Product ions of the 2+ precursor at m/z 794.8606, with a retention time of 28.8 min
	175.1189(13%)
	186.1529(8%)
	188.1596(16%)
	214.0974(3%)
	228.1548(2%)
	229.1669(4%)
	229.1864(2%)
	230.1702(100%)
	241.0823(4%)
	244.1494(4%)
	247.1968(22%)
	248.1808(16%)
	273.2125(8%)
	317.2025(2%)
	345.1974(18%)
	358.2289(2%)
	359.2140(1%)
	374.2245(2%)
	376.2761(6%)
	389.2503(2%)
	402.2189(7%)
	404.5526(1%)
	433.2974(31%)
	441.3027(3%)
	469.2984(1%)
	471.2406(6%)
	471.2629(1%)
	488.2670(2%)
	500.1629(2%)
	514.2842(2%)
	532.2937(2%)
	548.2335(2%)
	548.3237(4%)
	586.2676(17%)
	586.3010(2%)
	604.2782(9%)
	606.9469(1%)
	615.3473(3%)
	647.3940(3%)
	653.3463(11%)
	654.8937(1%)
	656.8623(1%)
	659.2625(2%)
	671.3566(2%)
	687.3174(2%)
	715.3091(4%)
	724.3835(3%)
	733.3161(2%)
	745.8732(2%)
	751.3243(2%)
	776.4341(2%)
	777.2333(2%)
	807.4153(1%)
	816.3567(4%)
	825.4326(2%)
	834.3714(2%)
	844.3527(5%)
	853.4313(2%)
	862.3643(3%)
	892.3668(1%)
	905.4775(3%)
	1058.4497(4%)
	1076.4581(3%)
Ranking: {"(+229.16)-DGS(+79.97)DEEVDGK(+229.16)": "very high, 99%"}
Mods: a TMT 6/10/11-plex tag on the N-terminus, phosphorylation on S3 and a TMT 6/10/11-plex tag on K10 | Molecular formula: C56[13C]8H104N13[15N]2O29P | Calculated mass: 1587.7071 Da | Precursor mass error: -0.3 ppm | Bonds covered: 8 of 9 | Protein: Myosin-9 (MYH9, P35579) | Residues: 1941-1950 | Taxon: Homo sapiens | Order taken from the database: S3-D4
Labelled peaks:
- cleaved tag, 230.1702
- a1, 317.2025
- b1, 345.1974
- a2, 374.2245
- y1, 376.2761
- b2, 402.2189
- y2, 433.2974
- b3-H3PO4, 471.2406
- y3, 548.3237
- b4-H3PO4, 586.2676
- y4, 647.3940
- b5-H3PO4, 715.3091
- p-H3PO4²⁺, 745.8732
- y5, 776.4341
- b6-H3PO4, 844.3527
- y6, 905.4775
- b8-H3PO4, 1058.4497

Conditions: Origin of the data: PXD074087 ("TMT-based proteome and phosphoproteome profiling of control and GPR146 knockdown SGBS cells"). Species sampled: Homo sapiens. The proteins underwent trypsin digestion. Spectra were acquired by HCD fragmentation; the instrument was Orbitrap Fusion Lumos.